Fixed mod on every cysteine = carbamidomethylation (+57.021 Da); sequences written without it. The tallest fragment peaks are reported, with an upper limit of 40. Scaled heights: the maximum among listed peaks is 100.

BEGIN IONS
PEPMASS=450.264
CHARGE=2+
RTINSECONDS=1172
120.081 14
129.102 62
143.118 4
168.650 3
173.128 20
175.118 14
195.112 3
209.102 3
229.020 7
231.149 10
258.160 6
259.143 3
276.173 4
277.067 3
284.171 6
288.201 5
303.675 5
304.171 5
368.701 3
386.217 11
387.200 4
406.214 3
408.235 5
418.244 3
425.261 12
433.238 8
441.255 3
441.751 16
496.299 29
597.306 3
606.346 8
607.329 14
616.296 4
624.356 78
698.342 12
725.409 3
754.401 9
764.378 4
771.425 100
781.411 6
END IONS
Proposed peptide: KFQAHIR - 0.99
PTMs: none
Formula: C41H66N14O9
Monoisotopic mass: 898.5137 Da
Matched intensity: 66%
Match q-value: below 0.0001
Measured neutral mass: 898.513 Da
Order taken from the database: none
Labelled peaks:
m/z 175.118: y1
m/z 288.201: y2
m/z 425.261: y3
m/z 496.299: y4
m/z 624.356: y5
m/z 771.425: y6
m/z 386.217: y6^2+
m/z 276.173: b2
m/z 725.409: b6
m/z 408.235: y3-17
m/z 607.329: y5-17
m/z 304.171: y5-17^2+
m/z 754.401: y6-17
m/z 258.160: b2-18
m/z 259.143: b2-17
m/z 387.200: b3-17
m/z 441.255: parent-18^2+
m/z 441.751: parent-17^2+
m/z 209.102: internal AH
m/z 120.081: immonium F

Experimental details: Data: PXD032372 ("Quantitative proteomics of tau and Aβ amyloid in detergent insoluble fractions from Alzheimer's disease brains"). The sample analysed here came from Homo sapiens. Recorded for this sample: material: frontal cortex; clinical group: Alzheimer's disease. Proteins were digested with trypsin. How were the spectra acquired? On Orbitrap Eclipse, using HCD.